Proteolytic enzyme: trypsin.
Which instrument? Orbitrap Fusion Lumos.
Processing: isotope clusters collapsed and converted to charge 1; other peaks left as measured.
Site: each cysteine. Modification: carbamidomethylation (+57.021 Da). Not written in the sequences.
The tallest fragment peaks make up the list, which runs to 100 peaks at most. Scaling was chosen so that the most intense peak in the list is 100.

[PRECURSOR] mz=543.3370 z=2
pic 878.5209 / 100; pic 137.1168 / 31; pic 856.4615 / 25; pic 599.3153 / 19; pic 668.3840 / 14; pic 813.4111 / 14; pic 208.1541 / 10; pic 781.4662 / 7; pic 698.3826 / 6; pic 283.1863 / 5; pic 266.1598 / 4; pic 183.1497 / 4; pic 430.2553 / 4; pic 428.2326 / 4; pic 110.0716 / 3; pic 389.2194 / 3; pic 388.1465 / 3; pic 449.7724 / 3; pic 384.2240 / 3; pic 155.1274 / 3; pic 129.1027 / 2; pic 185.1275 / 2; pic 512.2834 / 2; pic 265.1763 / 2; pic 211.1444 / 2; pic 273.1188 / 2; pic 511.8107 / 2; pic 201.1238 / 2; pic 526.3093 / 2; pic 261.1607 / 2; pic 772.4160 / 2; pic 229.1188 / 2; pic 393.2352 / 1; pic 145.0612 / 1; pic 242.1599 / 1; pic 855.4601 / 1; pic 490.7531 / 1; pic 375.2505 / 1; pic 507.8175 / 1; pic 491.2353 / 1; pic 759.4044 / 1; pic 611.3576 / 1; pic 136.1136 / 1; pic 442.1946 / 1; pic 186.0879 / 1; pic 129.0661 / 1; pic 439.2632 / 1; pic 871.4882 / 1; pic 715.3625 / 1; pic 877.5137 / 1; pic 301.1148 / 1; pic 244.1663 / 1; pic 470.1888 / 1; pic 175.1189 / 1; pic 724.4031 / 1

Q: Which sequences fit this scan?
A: AK[+8.0142]PLGTVQQK[+8.0142], 0.99

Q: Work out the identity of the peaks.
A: {"137.1168": "y1-H2O", "155.1274": "y1", "183.1497": "internal-PL-CO", "201.1238": "internal-TV", "208.1541": "b2", "211.1444": "internal-PL", "265.1763": "y2-H2O", "266.1598": "y2-NH3", "283.1863": "y2", "393.2352": "y3-H2O", "507.8175": "y9++", "611.3576": "y5", "668.3840": "y6", "781.4662": "y7", "878.5209": "y8"}